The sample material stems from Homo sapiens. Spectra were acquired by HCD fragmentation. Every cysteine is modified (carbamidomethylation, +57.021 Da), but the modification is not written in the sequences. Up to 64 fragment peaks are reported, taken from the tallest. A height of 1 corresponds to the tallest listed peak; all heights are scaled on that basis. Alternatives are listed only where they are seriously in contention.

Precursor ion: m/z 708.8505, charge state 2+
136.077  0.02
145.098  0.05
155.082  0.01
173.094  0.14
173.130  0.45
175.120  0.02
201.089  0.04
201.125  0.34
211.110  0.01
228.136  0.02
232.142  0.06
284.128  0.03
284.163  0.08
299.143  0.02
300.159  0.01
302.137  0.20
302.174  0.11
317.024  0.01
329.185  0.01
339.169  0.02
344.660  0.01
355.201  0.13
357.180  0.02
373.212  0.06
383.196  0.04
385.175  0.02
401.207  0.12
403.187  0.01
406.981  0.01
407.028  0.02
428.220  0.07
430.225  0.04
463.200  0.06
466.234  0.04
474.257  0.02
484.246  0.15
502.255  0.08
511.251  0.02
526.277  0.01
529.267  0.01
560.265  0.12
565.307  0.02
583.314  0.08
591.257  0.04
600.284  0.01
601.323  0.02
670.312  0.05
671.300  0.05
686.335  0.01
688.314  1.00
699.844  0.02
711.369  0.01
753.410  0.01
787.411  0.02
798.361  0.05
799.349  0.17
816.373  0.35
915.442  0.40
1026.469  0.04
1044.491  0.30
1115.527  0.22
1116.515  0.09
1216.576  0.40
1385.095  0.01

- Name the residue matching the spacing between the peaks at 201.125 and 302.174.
  Taking the difference yields 101.049, in agreement with threonine (T), residue mass 101.048.

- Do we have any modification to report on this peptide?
  Nope.

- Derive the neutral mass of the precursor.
  By the relation M = (m/z − 1.00728) × 2, M is 1415.686 Da.

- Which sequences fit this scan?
  TVTAEVQPQCGRA
Chance of being right: 99%
Competing matches: none in contention

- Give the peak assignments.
  internal TA-CO = 145.098; internal TA-H2O = 155.082; internal TA = 173.094; a2 = 173.130; internal AE = 201.089; b2 = 201.125; internal VQ = 228.136; b3-H2O = 284.163; internal TAE = 302.137; b3 = 302.174; internal EVQ-H2O = 339.169; y6^2 = 344.660; b4-H2O = 355.201; internal EVQ = 357.180; b4 = 373.212; internal VTAE = 401.207; y4 = 463.200; a5 = 474.257; b5-H2O = 484.246; b5 = 502.255; b6-H2O = 583.314; y5 = 591.257; y11-NH3^2 = 600.284; b6 = 601.323; y6-NH3 = 671.300; y6 = 688.314; p-H2O^2 = 699.844; b7-H2O = 711.369; y7-NH3 = 799.349; y7 = 816.373; y8 = 915.442; y9-H2O = 1026.469; y9 = 1044.491; y10 = 1115.527; y11 = 1216.576

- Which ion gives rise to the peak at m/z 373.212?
  You are looking at b4 at m/z 373.212, which corresponds to the first 4 residues (TVTA), charge 1+.